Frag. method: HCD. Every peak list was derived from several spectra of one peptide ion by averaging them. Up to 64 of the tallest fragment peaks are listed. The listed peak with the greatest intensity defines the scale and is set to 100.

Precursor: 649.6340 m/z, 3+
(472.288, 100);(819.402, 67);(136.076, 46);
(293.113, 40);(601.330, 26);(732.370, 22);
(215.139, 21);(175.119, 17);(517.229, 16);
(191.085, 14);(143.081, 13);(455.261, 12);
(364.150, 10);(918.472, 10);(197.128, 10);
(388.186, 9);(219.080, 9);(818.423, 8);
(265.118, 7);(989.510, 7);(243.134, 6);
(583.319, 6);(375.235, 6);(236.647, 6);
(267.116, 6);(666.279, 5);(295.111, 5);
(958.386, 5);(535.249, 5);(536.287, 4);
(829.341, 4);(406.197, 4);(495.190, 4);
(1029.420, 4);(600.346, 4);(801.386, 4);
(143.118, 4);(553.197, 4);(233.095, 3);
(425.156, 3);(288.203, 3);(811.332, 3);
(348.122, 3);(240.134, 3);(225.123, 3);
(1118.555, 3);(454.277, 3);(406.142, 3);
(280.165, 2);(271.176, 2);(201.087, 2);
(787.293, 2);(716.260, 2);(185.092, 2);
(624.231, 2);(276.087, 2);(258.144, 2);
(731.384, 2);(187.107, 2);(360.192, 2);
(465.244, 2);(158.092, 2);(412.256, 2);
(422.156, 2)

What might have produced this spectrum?
EIYEMYEAVSMQ[Deamidated]PSLR (0.99)

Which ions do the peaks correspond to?
175.12 [y1], 288.20 [y2], 375.24 [y3], 472.29 [y4], 236.65 [y4(2+)], 601.33 [y5], 732.37 [y6], 819.40 [y7], 918.47 [y8], 989.51 [y9], 1118.56 [y10], 243.13 [b2], 406.20 [b3], 666.28 [b5], 829.34 [b6], 958.39 [b7], 1029.42 [b8], 158.09 [y1-17], 271.18 [y2-17], 454.28 [y4-18], 455.26 [y4-17], 583.32 [y5-18], 801.39 [y7-18], 225.12 [b2-18], 388.19 [b3-18], 517.23 [b4-18], 811.33 [b6-18], 215.14 [a2], 185.09 [internal PS], 187.11 [internal VS], 191.09 [internal SM-28], 201.09 [internal EA], 219.08 [internal SM], 240.13 [internal AVS-18], 258.14 [internal AVS], 265.12 [internal YE-28], 267.12 [internal MY-28], 293.11 [internal YE], 295.11 [internal MY], 348.12 [internal SMQ[Deamidated]], 364.15 [internal YEA], 495.19 [internal MYEA], 553.20 [internal EMYE], 136.08 [Imm-Y]